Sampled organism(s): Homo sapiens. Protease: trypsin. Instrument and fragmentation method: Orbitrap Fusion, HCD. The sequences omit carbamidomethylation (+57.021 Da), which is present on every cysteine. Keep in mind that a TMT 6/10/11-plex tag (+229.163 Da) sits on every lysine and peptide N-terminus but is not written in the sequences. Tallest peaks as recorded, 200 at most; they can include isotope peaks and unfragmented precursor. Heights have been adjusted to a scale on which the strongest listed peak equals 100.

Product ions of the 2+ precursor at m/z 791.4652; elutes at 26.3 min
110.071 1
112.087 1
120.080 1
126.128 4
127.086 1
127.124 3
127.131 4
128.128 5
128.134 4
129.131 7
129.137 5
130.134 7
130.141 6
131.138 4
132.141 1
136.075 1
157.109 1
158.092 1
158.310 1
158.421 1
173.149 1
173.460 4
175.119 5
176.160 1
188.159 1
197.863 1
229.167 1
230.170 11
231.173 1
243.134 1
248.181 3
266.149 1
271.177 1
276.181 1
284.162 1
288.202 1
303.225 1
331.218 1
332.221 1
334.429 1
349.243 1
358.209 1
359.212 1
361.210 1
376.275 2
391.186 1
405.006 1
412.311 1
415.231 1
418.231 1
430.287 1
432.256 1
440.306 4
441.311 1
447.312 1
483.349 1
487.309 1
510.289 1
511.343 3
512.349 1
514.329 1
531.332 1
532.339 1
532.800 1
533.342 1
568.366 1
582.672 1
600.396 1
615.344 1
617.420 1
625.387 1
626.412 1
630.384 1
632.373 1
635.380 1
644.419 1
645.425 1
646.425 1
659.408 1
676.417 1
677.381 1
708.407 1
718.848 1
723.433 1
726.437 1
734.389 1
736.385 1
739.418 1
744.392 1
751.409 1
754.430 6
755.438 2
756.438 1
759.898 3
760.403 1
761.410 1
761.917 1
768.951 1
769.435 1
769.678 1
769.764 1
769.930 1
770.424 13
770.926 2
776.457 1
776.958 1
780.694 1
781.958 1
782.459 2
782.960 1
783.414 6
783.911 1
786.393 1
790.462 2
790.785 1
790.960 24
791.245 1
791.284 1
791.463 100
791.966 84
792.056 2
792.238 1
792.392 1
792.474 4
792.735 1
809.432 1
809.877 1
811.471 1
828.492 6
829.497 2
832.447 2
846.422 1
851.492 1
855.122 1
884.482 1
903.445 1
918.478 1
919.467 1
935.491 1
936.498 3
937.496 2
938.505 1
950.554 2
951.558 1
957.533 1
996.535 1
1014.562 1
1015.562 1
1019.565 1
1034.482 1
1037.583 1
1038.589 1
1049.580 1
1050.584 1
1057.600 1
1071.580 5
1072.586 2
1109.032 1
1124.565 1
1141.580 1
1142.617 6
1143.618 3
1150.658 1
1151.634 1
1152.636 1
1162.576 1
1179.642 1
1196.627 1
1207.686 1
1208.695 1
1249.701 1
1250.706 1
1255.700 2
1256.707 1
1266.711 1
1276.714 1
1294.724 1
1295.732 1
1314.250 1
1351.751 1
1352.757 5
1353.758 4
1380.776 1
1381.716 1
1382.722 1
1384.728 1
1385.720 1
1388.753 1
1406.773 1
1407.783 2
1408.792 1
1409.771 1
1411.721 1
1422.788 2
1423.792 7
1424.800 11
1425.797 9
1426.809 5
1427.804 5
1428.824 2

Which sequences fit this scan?
PLAGGEPVSLGSLR
Probability: 0.99

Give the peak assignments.
791.463 = parent++, 791.966 = parent++ isotope, 230.170 = intact tag, 129.131 = tag reporter, 130.134 = tag reporter, 130.141 = tag reporter, 754.430 = b6, 828.492 = y8, 1142.617 = y12, 1071.580 = y11, 175.119 = y1, 128.128 = tag reporter, 129.137 = tag reporter, 127.131 = tag reporter, 128.134 = tag reporter, 440.306 = b2, 131.138 = tag reporter, 126.128 = tag reporter, 511.343 = b3, 1143.618 = y12 isotope, 127.124 = tag reporter, 829.497 = y8 isotope, 1072.586 = y11 isotope, 782.459 = parent-H2O++, 1255.700 = y13, 755.438 = b6 isotope, 950.554 = b8, 412.311 = a2, 1037.583 = b9, 625.387 = b5, 782.960 = parent-H2O++ isotope, 1256.707 = y13 isotope, 1150.658 = b10, 726.437 = a6, 568.366 = b4, 1294.724 = b12, 1014.562 = y10, 271.177 = y2-NH3, 158.092 = y1-NH3, 951.558 = b8 isotope, 1019.565 = b9-H2O, 231.173 = intact tag isotope, 1207.686 = b11, 1038.589 = b9 isotope, 415.231 = y4-NH3, 483.349 = a3, 512.349 = b3 isotope, 1295.732 = b12 isotope, 441.311 = b2 isotope, 1276.714 = b12-H2O, 358.209 = y3-NH3, 157.109 = y1-H2O, 1208.695 = b11 isotope, 1015.562 = y10 isotope, 615.344 = y6-NH3, 432.256 = y4, 957.533 = y9, 112.087 = imm R-NH3, 288.202 = y2, 266.149 = int. PVS-H2O, 632.373 = y6, 811.471 = y8-NH3, 284.162 = int. PVS, 756.438 = b6 2nd isotope, 132.141 = tag reporter isotope

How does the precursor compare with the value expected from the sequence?
+4.4 ppm, based on a calculated m/z of 791.4617.